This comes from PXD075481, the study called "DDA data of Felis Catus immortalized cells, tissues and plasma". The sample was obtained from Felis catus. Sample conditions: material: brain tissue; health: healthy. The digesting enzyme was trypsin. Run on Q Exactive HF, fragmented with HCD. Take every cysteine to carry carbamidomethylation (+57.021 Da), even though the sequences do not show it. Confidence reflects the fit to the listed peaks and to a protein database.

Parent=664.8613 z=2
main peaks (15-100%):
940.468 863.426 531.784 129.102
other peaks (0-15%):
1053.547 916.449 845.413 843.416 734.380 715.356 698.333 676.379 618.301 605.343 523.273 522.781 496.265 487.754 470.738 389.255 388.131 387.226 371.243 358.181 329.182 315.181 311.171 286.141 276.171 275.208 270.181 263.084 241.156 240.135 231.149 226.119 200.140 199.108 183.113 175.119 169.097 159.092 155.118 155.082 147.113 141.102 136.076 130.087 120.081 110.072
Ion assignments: 175.119: y1 +R, 618.301: y6, 715.356: y7 +P, 358.181: y7²⁺, 843.416: y9 +GA, 940.468: y10 +P, 470.738: y10²⁺, 1053.547: y11 +I, 276.171: b2 +FK, 389.255: b3 +I, 698.333: y7-NH3, 371.243: b3-H2O, 226.119: int(PGA), 120.081: imm(F)
Best candidate: FKIPGAPPASMGR, very strong
Monoisotopic mass: 1327.7071 Da
Precursor mass error: +0.7 ppm
Intensity explained: 26%
Bond coverage: 6 of 12
From protein: Rab GDP dissociation inhibitor (GDI2, A0ABI7Y7N5)
Organism: Felis catus
Observed mass: 1327.708 Da
Order not shown by the fragments: F1-K2, G5-A6, P8-G12